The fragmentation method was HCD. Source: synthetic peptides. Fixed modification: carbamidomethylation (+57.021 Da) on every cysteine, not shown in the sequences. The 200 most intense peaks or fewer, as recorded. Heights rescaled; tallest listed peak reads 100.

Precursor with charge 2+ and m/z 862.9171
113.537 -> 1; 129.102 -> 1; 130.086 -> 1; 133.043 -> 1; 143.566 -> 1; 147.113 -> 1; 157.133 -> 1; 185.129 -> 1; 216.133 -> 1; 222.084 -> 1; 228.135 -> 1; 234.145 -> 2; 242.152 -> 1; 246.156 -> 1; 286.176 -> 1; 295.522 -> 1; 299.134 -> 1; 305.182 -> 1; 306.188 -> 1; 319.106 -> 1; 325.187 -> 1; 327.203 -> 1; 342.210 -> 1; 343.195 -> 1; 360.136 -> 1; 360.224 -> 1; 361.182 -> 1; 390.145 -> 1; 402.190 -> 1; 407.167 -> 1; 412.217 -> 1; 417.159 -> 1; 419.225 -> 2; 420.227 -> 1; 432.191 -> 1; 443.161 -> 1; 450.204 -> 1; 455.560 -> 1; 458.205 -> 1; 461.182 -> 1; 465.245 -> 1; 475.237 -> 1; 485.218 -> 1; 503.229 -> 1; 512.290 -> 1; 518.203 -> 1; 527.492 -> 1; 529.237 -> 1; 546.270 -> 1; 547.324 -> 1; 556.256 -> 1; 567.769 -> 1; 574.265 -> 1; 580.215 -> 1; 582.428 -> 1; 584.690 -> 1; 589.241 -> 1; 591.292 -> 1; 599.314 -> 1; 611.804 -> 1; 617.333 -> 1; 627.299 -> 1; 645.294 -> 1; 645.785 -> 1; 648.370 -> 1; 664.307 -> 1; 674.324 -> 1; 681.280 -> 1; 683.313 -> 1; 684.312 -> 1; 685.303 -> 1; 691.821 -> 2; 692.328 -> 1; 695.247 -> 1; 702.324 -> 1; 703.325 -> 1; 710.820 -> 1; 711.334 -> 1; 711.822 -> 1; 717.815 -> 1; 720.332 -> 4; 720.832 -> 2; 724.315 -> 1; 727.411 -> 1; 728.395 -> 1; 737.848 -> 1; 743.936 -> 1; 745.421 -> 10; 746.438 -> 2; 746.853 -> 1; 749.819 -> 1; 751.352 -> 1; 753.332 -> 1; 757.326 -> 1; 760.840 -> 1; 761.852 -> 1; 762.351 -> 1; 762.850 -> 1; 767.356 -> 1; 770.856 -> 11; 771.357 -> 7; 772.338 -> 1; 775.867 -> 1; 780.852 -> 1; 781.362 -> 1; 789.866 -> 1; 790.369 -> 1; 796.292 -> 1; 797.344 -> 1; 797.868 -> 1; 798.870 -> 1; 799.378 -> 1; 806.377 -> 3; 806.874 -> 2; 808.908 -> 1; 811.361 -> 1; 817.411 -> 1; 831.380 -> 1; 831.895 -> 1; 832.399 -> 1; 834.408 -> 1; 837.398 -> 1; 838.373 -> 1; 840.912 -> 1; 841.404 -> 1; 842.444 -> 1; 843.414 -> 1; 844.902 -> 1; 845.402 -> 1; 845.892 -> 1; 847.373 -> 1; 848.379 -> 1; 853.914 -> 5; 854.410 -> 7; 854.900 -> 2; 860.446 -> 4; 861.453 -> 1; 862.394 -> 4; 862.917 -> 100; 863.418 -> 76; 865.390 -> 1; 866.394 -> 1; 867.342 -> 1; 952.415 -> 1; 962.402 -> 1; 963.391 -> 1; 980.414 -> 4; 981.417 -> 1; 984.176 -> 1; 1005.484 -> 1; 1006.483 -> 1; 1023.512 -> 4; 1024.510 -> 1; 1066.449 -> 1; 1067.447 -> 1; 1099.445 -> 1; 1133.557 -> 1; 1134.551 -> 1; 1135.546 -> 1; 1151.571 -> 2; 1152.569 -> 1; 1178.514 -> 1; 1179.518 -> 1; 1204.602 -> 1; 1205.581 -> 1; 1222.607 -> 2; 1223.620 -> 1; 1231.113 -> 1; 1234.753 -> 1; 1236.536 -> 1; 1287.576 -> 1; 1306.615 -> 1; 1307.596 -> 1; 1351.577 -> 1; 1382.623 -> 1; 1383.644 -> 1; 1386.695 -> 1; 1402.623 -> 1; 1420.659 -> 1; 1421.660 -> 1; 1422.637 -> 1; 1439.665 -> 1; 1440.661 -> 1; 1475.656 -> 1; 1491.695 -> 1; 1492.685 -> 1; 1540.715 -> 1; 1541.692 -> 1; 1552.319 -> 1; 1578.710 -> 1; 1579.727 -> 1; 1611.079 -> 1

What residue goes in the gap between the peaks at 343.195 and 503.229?
The match is cysteine (C) with carbamidomethylation: gap 160.034, residue mass 160.031.

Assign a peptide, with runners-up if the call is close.
LATGCAQYDPTKNASK
How sure: confident, 99%

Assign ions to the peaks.
| m/z | ion |
|---|---|
| 147.113 | y1 |
| 234.145 | y2 |
| 305.182 | y3 |
| 419.225 | y4 |
| 547.324 | y5 |
| 648.370 | y6 |
| 745.421 | y7 |
| 860.446 | y8 |
| 1023.512 | y9 |
| 1151.571 | y10 |
| 1222.607 | y11 |
| 611.804 | y11(2+) |
| 1382.623 | y12 |
| 691.821 | y12(2+) |
| 1439.665 | y13 |
| 720.332 | y13(2+) |
| 1540.715 | y14 |
| 770.856 | y14(2+) |
| 806.377 | y15(2+) |
| 185.129 | b2 |
| 286.176 | b3 |
| 343.195 | b4 |
| 503.229 | b5 |
| 574.265 | b6 |
| 702.324 | b7 |
| 865.390 | b8 |
| 980.414 | b9 |
| 1178.514 | b11 |
| 1306.615 | b12 |
| 1420.659 | b13 |
| 1491.695 | b14 |
| 1578.710 | b15 |
| 789.866 | b15(2+) |
| 129.102 | y1-18 |
| 130.086 | y1-17 |
| 216.133 | y2-18 |
| 727.411 | y7-18 |
| 728.395 | y7-17 |
| 842.444 | y8-18 |
| 843.414 | y8-17 |
| 1006.483 | y9-17 |
| 1133.557 | y10-18 |
| 1134.551 | y10-17 |
| 567.769 | y10-17(2+) |
| 1204.602 | y11-18 |
| 1205.581 | y11-17 |
| 683.313 | y12-17(2+) |
| 1422.637 | y13-17 |
| 711.334 | y13-18(2+) |
| 711.822 | y13-17(2+) |
| 761.852 | y14-18(2+) |
| 762.351 | y14-17(2+) |
| 797.868 | y15-17(2+) |
| 325.187 | b4-18 |
| 485.218 | b5-18 |
| 556.256 | b6-18 |
| 684.312 | b7-18 |
| 685.303 | b7-17 |
| 847.373 | b8-18 |
| 962.402 | b9-18 |
| 963.391 | b9-17 |
| 645.294 | b12-17(2+) |
| 780.852 | b15-18(2+) |
| 157.133 | a2 |
| 475.237 | a5 |
| 546.270 | a6 |
| 837.398 | a8 |
| 952.415 | a9 |
| 853.914 | p-18(2+) |
| 854.410 | p-17(2+) |
| 862.917 | p(2+) |
| 319.106 | internal TGC |
| 327.203 | internal PTK |
| 360.136 | internal CAQ |
| 390.145 | internal ATGC |
| 599.314 | internal PTKNAS |
| 133.043 | Imm-C(cam) |
| 306.188 | y3 isotope |
| 420.227 | y4 isotope |
| 692.328 | y12(2+) isotope |
| 703.325 | b7 isotope |
| 720.832 | y13(2+) isotope |
| 762.850 | y14-17(2+) isotope |
| 771.357 | y14(2+) isotope |
| 790.369 | b15(2+) isotope |
| 806.874 | y15(2+) isotope |
| 848.379 | b8-18 isotope |
| 861.453 | y8 isotope |
| 863.418 | p(2+) isotope |
| 866.394 | b8 isotope |
| 981.417 | b9 isotope |
| 1024.510 | y9 isotope |
| 1135.546 | y10-17 isotope |
| 1152.569 | y10 isotope |
| 1179.518 | b11 isotope |
| 1223.620 | y11 isotope |
| 1421.660 | b13 isotope |
| 1440.661 | y13 isotope |